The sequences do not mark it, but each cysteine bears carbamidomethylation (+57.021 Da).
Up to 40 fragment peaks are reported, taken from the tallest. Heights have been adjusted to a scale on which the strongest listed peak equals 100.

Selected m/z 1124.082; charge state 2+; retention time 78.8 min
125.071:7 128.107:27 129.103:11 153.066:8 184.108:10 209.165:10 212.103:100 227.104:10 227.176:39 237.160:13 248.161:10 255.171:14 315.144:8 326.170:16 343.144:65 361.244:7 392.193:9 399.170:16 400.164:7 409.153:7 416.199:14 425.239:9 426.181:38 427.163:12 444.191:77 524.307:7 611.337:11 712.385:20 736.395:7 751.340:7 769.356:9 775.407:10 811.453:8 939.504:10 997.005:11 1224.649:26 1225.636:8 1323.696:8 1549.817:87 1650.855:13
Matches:
1. (ac)-LVPNMTPEVVGEQVTSYLTK - 80%
Measured neutral mass: 2246.149 Da
Assigned peaks: 248.161 (y2) | 361.244 (y3) | 524.307 (y4) | 611.337 (y5) | 712.385 (y6) | 811.453 (y7) | 939.504 (y8) | 1224.649 (y11) | 1323.696 (y12) | 1549.817 (y14) | 775.407 (y14 2+) | 1650.855 (y15) | 997.005 (y18 2+) | 255.171 (b2) | 129.103 (y1-H2O) | 237.160 (b2-H2O) | 128.107 (a1) | 227.176 (a2) | 184.108 (PN-CO internal) | 212.103 (PN internal) | 227.104 (PE internal) | 326.170 (PEV internal) | 343.144 (PNM internal) | 425.239 (PEVV internal) | 444.191 (PNMT internal)

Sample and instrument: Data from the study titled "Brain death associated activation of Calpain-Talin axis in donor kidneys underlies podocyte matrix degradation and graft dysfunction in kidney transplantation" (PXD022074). The sample is from Homo sapiens. The sample: run type: fraction series; material: kidney cortex biopsy, pooled; fraction: gel slice 13. Proteolysis: trypsin. MS instrument: Q Exactive HF.